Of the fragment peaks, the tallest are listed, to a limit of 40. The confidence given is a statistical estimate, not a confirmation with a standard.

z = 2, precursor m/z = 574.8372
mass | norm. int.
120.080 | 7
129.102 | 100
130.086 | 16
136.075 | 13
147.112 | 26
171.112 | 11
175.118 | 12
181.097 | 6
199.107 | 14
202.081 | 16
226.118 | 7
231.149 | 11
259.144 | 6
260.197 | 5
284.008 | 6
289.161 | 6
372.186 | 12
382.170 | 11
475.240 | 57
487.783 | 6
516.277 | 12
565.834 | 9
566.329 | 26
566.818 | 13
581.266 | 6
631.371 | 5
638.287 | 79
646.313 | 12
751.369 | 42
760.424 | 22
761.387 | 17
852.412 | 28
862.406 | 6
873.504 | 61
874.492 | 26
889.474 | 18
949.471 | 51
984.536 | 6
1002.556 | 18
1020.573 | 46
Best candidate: KFLEENKIK (99%)
Formula: C53H89N13O15 | Monoisotopic mass: 1147.6601 Da | Precursor error: -0.2 ppm | Bond coverage: 7 of 8 | Source protein: Arfaptin-2 (ARFIP2, P53365) | Neutral mass: 1147.660 Da
Peak assignments: y1 +K 147.112; y2 +I 260.197; y5 +ENK 631.371; y6 +E 760.424; y7 +L 873.504; y8 +F 1020.573; b6 761.387; b7 +K 889.474; b8 +I 1002.556; y1-18 129.102; y1-17 130.086; b2-17 259.144; b6-18^2 372.186; b8-18 984.536; prec-18^2 565.834; prec-17^2 566.329; imm. F 120.080

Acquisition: Source organism: Homo sapiens. The experiment used HCD for fragmentation.